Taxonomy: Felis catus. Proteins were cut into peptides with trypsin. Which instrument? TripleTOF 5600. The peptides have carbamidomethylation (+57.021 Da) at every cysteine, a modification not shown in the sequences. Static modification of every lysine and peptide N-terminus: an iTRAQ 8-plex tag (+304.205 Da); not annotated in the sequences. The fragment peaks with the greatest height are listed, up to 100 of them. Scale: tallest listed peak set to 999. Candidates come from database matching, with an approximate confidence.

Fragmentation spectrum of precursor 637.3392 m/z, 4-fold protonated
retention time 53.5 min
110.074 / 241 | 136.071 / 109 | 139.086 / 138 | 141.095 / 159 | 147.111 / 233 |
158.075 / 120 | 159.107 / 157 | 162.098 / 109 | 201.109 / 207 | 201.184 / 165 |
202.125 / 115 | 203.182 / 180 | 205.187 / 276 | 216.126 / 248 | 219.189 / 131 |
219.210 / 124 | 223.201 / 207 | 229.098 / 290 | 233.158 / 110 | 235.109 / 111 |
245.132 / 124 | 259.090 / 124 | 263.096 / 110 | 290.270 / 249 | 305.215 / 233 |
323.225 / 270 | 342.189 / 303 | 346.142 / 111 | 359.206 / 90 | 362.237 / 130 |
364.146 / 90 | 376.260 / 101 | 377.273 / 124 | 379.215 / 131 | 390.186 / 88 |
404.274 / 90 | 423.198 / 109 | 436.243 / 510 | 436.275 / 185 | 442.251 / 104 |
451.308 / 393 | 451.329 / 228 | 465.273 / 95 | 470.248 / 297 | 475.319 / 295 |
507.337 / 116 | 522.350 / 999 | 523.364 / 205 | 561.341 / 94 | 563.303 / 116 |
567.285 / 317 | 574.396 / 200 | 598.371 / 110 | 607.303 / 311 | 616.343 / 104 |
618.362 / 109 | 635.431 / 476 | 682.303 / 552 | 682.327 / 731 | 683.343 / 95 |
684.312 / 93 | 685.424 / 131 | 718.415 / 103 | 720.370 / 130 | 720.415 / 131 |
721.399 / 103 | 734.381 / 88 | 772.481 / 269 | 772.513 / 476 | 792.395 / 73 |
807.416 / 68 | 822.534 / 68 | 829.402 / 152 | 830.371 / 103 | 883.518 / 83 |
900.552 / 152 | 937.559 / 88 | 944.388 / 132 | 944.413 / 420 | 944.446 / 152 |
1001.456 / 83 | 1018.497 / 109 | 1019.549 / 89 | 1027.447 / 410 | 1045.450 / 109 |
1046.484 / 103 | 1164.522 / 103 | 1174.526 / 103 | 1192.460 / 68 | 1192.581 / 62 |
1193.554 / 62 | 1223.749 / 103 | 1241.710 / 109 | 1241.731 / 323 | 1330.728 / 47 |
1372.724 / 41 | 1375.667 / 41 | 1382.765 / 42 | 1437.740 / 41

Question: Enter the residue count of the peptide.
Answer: Peptide length = 16 residues.

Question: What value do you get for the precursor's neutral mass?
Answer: That works out to 2545.328 Da: (m/z − 1.00728) × 4.

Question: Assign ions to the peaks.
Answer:
- 522.350: y2 +AK
- 635.431: y3 +I
- 772.513: y4 +H
- 900.552: y5 +Q
- 1241.731: y8 +PML
- 567.285: b2 +MM
- 682.327: b3 +D
- 829.402: b4 +F
- 944.413: b5 +D
- 1045.450: b6 +T
- 883.518: y5-NH3
- 1027.447: b6-H2O
- 1174.526: b7-H2O
- 364.146: int. FDT
- 607.303: int. PMLQH
- 110.074: immonium H

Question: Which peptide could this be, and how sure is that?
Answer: MMDFDTFLPMLQHIAK
Estimated probability: 99%
Could also be: n/a

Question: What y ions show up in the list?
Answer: y2, y3, y4, y5 and y8.

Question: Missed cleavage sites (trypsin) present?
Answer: It has none.

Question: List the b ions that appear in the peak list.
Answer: b2, b3, b4, b5 and b6.

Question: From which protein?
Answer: Myosin light chain 3 (MYL3, A0ABI8AJM9), residues 118 to 133.